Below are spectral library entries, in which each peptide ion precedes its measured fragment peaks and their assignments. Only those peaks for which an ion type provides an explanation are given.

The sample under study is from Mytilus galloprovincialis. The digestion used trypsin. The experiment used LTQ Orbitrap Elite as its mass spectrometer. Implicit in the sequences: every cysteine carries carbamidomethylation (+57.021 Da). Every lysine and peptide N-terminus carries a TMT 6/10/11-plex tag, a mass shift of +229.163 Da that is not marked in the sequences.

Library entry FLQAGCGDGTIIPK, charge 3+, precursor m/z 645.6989
133.0432 (I=7) Imm-C(cam),
218.0607 (I=5) GC internal,
230.1705 (I=25) intact tag,
349.2446 (I=6) a1,
376.2766 (I=26) y1,
377.2386 (I=17) b1,
473.3282 (I=100) y2,
490.3220 (I=17) b2,
586.4122 (I=13) y3,
590.3864 (I=7) a3,
618.3823 (I=45) b3,
689.4185 (I=17) b4,
746.4387 (I=11) b5,
1135.5348 (I=7) b9
P(correct): 99%

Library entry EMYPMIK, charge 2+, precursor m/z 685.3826
136.0749 (I=8) Imm-Y,
230.1699 (I=100) intact tag,
331.2176 (I=20) a1,
359.2122 (I=43) b1,
376.2752 (I=30) y1,
462.2559 (I=10) a2,
489.3582 (I=11) y2,
490.2526 (I=42) b2,
620.3944 (I=11) y3,
625.3186 (I=21) a3,
653.3156 (I=28) b3,
717.4523 (I=35) y4
P(correct): 99%

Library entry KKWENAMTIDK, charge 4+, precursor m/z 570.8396
230.1686 (I=100) intact tag,
376.2730 (I=52) y1,
491.2982 (I=55) y2,
604.3829 (I=29) y3,
630.3979 (I=6) b4++,
705.4289 (I=34) y4,
779.4519 (I=9) b7-H2O++,
788.4642 (I=8) b7++,
836.4654 (I=8) y5,
838.9786 (I=7) b8++,
1345.8447 (I=16) a5,
1373.8412 (I=71) b5,
1416.8878 (I=42) a6,
1444.8696 (I=20) b6
P(correct): 99%